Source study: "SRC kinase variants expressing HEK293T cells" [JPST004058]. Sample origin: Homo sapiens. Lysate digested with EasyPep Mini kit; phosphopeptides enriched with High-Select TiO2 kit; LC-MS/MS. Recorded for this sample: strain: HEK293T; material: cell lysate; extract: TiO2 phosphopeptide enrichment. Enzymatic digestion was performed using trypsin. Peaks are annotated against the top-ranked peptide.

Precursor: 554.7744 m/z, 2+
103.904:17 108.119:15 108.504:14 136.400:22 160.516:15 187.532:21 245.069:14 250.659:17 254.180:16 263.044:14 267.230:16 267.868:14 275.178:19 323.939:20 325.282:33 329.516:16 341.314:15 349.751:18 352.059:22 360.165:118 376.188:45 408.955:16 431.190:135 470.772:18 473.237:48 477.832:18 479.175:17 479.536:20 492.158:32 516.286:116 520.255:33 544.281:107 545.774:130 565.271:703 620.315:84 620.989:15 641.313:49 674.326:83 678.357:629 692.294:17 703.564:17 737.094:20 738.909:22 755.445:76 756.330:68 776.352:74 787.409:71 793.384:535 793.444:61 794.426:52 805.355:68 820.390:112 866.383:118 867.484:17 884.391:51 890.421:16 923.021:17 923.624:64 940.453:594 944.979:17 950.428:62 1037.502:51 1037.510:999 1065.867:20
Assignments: 565.271 -> y4 | 678.357 -> y5 | 793.384 -> y6 | 940.453 -> y7 | 1037.502 -> y8 | 431.190 -> b4 | 544.281 -> b5 | 820.390 -> b7 | 776.352 -> y6-NH3 | 545.774 -> prec-H2O(2+) | 376.188 -> int. FDL | 473.237 -> int. PFDL
Putative peptide: APFDLFENR, 99%
PTMs: none | Precursor error: -0.6 ppm | Share of listed intensity explained: 53% | Bond coverage: 6 of 8 | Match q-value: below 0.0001 | From protein: Heat shock protein HSP 90-alpha (HSP90AA1, P07900) | Measured neutral mass: 1107.534 Da